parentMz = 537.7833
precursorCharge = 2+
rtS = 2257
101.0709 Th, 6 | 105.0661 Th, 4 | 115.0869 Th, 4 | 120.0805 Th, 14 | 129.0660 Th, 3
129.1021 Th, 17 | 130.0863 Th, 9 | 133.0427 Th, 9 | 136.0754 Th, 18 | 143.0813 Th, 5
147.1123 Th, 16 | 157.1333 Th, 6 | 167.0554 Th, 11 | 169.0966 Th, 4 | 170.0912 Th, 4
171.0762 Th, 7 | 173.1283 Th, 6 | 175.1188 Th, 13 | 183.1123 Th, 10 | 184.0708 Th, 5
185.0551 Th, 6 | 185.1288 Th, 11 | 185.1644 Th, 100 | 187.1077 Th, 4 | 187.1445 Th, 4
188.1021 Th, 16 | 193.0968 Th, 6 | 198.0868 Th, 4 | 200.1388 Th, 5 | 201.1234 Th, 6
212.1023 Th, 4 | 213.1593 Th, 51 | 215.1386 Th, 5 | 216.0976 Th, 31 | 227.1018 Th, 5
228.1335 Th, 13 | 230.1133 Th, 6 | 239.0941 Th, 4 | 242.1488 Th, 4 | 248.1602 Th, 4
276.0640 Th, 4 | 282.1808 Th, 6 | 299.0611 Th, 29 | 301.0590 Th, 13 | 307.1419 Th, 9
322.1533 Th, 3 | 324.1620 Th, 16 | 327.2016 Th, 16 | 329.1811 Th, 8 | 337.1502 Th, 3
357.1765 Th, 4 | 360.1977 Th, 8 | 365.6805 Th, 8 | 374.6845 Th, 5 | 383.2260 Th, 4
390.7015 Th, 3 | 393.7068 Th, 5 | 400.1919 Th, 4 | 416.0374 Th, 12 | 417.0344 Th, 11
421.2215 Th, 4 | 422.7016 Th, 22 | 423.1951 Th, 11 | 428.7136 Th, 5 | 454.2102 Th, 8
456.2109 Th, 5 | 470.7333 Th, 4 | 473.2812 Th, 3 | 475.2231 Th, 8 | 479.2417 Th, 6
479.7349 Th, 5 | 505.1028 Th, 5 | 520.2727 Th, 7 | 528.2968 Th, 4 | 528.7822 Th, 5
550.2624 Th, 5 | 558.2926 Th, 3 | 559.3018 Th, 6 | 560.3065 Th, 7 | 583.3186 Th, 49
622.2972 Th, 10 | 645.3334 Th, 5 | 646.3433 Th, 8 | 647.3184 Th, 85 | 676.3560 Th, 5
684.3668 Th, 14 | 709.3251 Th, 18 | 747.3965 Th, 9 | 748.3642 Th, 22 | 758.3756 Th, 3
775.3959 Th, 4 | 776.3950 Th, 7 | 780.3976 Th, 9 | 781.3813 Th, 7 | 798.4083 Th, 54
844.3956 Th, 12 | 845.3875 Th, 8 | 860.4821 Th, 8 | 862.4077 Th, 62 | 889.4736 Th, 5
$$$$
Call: VLNTPEVM[Oxidation]R
Match confidence: high
Mods: oxidation on M8; Molecular formula: C45H79N13O15S; Precursor error: -1.8 ppm; Bonds covered: 7 of 8; Order not shown by the fragments: V1-L2
Peak identities: 175.1188 [y1], 185.1644 [a2], 213.1593 [b2], 322.1533 [y2], 324.1620 [y5(2+)], 327.2016 [b3], 365.6805 [y6-H2O(2+)], 374.6845 [y6(2+)], 421.2215 [y3], 422.7016 [y7-H2O(2+)], 423.1951 [y7-NH3(2+)], 479.2417 [y8-H2O(2+)], 479.7349 [y8-NH3(2+)], 528.7822 [p-H2O(2+)], 550.2624 [y4], 583.3186 [y5-CH4SO], 647.3184 [y5], 684.3668 [y6-CH4SO], 748.3642 [y6], 798.4083 [y7-CH4SO], 844.3956 [y7-H2O], 845.3875 [y7-NH3], 862.4077 [y7]
Apparently also in the isolation window: SQLASETALR, 2+, precursor 538.29. Ions: 216.0976 [b2], 329.1811 [b3], 676.3560 [y6], 747.3965 [y7], 860.4821 [y8]

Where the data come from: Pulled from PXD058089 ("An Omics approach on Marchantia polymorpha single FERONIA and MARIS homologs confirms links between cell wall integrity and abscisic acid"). The specimen is from Marchantia polymorpha. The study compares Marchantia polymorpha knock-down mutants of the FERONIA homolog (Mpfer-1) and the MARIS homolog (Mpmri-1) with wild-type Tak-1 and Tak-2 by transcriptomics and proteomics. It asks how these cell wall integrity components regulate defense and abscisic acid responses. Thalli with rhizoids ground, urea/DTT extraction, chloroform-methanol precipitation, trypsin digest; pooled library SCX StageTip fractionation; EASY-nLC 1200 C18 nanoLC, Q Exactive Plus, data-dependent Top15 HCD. Experimental condition: run type: fraction series; material: thallus with rhizoids; pooled conditions: Tak-1, Tak-2, Mpfer-1, Mpmri-1; extract: strong cation exchange fractionation; fraction: SCX fraction 5. The digestion used trypsin. Data were collected with HCD fragmentation on Q Exactive Plus.